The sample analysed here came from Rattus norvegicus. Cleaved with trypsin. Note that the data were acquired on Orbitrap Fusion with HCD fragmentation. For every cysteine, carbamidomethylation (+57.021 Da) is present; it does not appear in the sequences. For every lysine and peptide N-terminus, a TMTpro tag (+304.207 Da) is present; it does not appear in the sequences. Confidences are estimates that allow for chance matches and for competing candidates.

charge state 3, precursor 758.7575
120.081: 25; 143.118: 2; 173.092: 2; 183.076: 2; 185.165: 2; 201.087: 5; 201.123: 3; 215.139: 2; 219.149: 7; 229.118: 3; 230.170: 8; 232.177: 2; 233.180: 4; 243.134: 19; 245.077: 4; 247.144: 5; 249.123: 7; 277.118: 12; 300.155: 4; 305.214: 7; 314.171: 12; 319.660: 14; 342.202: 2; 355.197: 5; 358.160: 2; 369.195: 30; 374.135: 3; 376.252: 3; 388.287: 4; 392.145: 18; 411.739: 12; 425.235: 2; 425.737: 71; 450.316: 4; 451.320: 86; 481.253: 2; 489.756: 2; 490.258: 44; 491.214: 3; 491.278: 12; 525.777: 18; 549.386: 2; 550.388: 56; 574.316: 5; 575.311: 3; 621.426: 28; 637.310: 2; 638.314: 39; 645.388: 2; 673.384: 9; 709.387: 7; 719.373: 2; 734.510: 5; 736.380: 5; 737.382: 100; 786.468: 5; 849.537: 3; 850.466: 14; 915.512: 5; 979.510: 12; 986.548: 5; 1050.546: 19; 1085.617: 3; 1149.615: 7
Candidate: ADM(ox)VIEAVFEDLAVK [confident, 99%]
Intensity explained: 70%; Bond coverage: 13 of 14; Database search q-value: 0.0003; Protein: Trifunctional enzyme subunit alpha, mitochondrial (Hadha, Q64428); Residues: 441-455
Annotation: 120.081 imm(F), 173.092 int(EA-CO), 183.076 int(EA-H2O), 201.087 int(EA), 201.123 int(DL-CO), 215.139 int(IE-CO), 219.149 int(VF-CO), 229.118 int(DL), 243.134 int(IE), 245.077 int(ED), 247.144 int(VF), 249.123 int(FE-CO), 277.118 int(FE), 300.155 int(EAV), 305.214 tag ion, 314.171 int(IEA), 342.202 int(VIE), 358.160 int(EDL), 374.135 int(FED-H2O), 376.252 b1, 392.145 int(FED), 451.320 y1, 491.214 int(VFED), 491.278 b2, 550.388 y2, 574.316 b3-CH4SO, 621.426 y3, 638.314 b3, 673.384 b4-CH4SO, 709.387 a4, 719.373 b4-H2O, 734.510 y4, 737.382 b4, 786.468 b5-CH4SO, 849.537 y5, 850.466 b5, 915.512 b6-CH4SO, 979.510 b6, 986.548 b7-CH4SO, 1050.546 b7, 1085.617 b8-CH4SO, 1149.615 b8